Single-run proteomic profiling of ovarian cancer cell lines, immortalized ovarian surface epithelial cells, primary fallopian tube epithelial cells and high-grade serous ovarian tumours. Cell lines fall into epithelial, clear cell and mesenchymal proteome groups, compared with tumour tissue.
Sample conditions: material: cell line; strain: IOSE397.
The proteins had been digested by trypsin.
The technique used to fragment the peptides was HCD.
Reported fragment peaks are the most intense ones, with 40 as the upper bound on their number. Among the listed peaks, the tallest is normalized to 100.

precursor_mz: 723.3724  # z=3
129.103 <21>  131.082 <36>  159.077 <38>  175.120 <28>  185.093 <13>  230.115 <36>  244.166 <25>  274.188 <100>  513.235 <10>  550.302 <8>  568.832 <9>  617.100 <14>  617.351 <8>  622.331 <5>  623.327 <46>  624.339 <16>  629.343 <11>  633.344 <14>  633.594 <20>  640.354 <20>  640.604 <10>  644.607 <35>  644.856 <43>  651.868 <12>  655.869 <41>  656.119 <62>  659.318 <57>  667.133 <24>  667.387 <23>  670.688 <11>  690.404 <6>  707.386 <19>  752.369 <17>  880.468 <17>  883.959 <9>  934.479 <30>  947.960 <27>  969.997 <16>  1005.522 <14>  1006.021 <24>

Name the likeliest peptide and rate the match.
SAAATEEEKDKKKEPHDVR
P(correct): 0.99

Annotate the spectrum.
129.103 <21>[?]  131.082 <36>[a2]  159.077 <38>[b2]  175.120 <28>[y1]  185.093 <13>[?]  230.115 <36>[b3]  244.166 <25>[?]  274.188 <100>[y2]  513.235 <10>[b6-H2O]  550.302 <8>[?]  568.832 <9>[y9(2+)]  617.100 <14>[?]  617.351 <8>[?]  622.331 <5>[?]  623.327 <46>[y5]  624.339 <16>[?]  629.343 <11>[?]  633.344 <14>[?]  633.594 <20>[?]  640.354 <20>[?]  640.604 <10>[?]  644.607 <35>[?]  644.856 <43>[?]  651.868 <12>[?]  655.869 <41>[?]  656.119 <62>[?]  659.318 <57>[?]  667.133 <24>[?]  667.387 <23>[?]  670.688 <11>[?]  690.404 <6>[?]  707.386 <19>[?]  752.369 <17>[y6]  880.468 <17>[y7]  883.959 <9>[y14(2+)]  934.479 <30>[y15(2+)]  947.960 <27>[b17(2+)]  969.997 <16>[y16(2+)]  1005.522 <14>[y17(2+)]  1006.021 <24>[y17(2+) M+1]

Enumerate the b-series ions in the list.
b2, b3 and b17.

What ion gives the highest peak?
The signal at m/z 274.188 corresponds to y2, namely the last 2 residues (VR), charge 1+.

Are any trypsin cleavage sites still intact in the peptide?
4 in total, after K9, K11, K12 and K13.

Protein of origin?
ATP-dependent RNA helicase DHX29 (DHX29, Q7Z478), residues 347 to 365.